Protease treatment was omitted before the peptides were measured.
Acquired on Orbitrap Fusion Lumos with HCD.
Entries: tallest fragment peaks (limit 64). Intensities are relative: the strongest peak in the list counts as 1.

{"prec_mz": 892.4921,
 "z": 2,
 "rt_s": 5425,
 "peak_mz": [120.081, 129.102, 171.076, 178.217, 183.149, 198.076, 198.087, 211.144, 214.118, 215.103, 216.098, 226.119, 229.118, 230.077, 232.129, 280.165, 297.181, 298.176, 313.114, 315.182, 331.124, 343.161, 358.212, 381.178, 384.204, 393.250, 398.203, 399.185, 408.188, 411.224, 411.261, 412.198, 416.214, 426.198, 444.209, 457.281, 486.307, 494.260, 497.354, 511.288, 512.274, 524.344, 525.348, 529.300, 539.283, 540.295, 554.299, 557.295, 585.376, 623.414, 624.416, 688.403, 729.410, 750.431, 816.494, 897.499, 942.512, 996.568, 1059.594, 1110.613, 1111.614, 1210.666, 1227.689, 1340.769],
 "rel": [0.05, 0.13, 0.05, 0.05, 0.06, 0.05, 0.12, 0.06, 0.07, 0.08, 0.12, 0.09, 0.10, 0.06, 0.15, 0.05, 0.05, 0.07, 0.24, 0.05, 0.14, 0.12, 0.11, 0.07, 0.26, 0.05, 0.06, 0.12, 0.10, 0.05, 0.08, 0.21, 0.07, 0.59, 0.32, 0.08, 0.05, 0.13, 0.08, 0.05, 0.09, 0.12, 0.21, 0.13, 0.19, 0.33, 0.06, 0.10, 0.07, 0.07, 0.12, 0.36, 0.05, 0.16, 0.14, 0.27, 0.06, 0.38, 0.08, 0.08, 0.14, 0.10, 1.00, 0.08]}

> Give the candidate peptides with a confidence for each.
LDNTLPAGWKPLFVNV - 99%

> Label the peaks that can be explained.
120.081: immonium F | 214.118: y2-H2O | 215.103: y2-NH3 | 226.119: internal PAG | 229.118: b2 | 232.129: y2 | 313.114: internal DNT-H2O | 331.124: internal DNT | 343.161: b3 | 358.212: internal PLF | 412.198: internal PAGW | 416.214: a4 | 426.198: b4-H2O | 444.209: b4 | 457.281: internal PLFV | 486.307: internal KPLF | 529.300: a5 | 539.283: b5-H2O | 540.295: internal PAGWK | 557.295: b5 | 688.403: y6 | 816.494: y7 | 1059.594: y9 | 1210.666: y11-NH3 | 1227.689: y11 | 1340.769: y12

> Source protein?
Carbamoyl-phosphate synthase [ammonia], mitochondrial (CPS1, P31327), residues 341 to 356.

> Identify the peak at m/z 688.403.
m/z 688.403 = y6; the last 6 residues (PLFVNV), charge 1+.

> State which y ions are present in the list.
y2, y6, y7, y9, y11 and y12.

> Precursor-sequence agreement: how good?
The error is +1.6 ppm relative to the theoretical m/z of 892.4907.